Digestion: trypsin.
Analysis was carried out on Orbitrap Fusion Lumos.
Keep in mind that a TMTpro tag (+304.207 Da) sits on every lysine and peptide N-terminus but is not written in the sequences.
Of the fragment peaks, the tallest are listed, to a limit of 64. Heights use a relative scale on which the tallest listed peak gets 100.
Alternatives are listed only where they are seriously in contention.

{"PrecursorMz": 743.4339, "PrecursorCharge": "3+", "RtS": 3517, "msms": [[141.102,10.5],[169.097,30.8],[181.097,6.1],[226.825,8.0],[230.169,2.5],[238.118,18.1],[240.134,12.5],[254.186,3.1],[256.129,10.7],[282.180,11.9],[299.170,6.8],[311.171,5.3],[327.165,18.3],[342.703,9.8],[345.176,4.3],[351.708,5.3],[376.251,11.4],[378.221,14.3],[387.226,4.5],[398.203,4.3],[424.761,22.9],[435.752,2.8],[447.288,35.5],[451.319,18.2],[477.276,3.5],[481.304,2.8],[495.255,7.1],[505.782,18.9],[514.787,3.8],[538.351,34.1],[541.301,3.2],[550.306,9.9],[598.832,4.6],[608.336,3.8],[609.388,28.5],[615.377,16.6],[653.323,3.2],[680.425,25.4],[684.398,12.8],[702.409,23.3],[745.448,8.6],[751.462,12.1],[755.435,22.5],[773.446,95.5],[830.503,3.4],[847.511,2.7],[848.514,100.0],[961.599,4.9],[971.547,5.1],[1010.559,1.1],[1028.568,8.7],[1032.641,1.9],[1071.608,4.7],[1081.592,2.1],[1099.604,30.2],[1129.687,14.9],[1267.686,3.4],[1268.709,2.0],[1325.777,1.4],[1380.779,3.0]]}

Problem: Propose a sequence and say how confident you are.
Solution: AAPASAPTGAPALPAAASK
Assignment confidence: confident, 99%

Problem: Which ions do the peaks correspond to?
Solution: int. AP-CO at 141.102; int. AP at 169.097; int. PAS-H2O at 238.118; int. APA at 240.134; int. PAS at 256.129; int. PAL at 282.180; int. PAAA at 311.171; int. APAS at 327.165; b1 at 376.251; int. PAAAS at 398.203; y6^2 at 424.761; b2 at 447.288; y1 at 451.319; y7^2 at 481.304; int. PTGAPA at 495.255; y2 at 538.351; y3 at 609.388; b4 at 615.377; y4 at 680.425; b5-H2O at 684.398; b5 at 702.409; a6 at 745.448; y5 at 751.462; b6-H2O at 755.435; b6 at 773.446; y6-H2O at 830.503; y6 at 848.514; y7 at 961.599; b8 at 971.547; b9-H2O at 1010.559; b9 at 1028.568; y8 at 1032.641; a10 at 1071.608; b10-H2O at 1081.592; b10 at 1099.604; y9 at 1129.687; b12 at 1267.686; b13 at 1380.779

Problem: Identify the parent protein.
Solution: Dihydrolipoyllysine-residue succinyltransferase component of 2-oxoglutarate dehydrogenase complex (sucB, Q6MJP1), residues 168 to 186.

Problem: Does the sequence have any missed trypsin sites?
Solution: No.

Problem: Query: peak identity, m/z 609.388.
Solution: m/z 609.388: y3, the last 3 residues (ASK), charge 1+.